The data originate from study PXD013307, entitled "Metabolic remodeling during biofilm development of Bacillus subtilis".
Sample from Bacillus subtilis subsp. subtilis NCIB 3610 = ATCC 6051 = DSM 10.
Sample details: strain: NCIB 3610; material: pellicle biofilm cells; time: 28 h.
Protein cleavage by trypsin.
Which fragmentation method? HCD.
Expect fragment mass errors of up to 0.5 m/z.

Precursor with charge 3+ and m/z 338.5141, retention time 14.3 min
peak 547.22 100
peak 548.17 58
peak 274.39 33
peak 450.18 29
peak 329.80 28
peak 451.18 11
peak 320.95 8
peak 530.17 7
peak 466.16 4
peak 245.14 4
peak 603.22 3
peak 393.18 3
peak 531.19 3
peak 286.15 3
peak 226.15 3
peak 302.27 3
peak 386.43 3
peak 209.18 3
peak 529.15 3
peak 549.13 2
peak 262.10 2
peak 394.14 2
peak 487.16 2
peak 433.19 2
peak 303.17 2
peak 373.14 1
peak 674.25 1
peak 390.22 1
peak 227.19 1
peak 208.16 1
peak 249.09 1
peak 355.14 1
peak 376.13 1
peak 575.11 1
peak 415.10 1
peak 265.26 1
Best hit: KNPAHYQR (99%)
Mods: none | Molecular formula: C44H68N16O12 | Calculated monoisotopic mass: 1012.5203 Da | Precursor error: +0.2 ppm | Backbone bonds with an ion: 3 of 7 | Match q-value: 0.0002 | Source protein: Peptide methionine sulfoxide reductase MsrA (msrA, P54154) | Residues: 152-159 | Taxon: Bacillus subtilis | Measured neutral mass: 1012.520 Da | Order not fixed by the main ion series: K1-N2, P3-A4, Y6-R8
Assignments:
peak 547.22 100 = ?
peak 548.17 58 = ?
peak 274.39 33 = b5(2+)
peak 450.18 29 = ?
peak 329.80 28 = ?
peak 451.18 11 = ?
peak 320.95 8 = ?
peak 530.17 7 = b5-H2O
peak 466.16 4 = y3
peak 245.14 4 = ?
peak 603.22 3 = y4
peak 393.18 3 = b4-H2O
peak 531.19 3 = ?
peak 286.15 3 = y2-NH3
peak 226.15 3 = b2-NH3
peak 302.27 3 = y4(2+)
peak 386.43 3 = y6(2+)
peak 209.18 3 = ?
peak 529.15 3 = ?
peak 549.13 2 = ?
peak 262.10 2 = ?
peak 394.14 2 = ?
peak 487.16 2 = ?
peak 433.19 2 = ?
peak 303.17 2 = ?
peak 373.14 1 = ?
peak 674.25 1 = ?
peak 390.22 1 = ?
peak 227.19 1 = ?
peak 208.16 1 = ?
peak 249.09 1 = ?
peak 355.14 1 = ?
peak 376.13 1 = ?
peak 575.11 1 = ?
peak 415.10 1 = ?
peak 265.26 1 = ?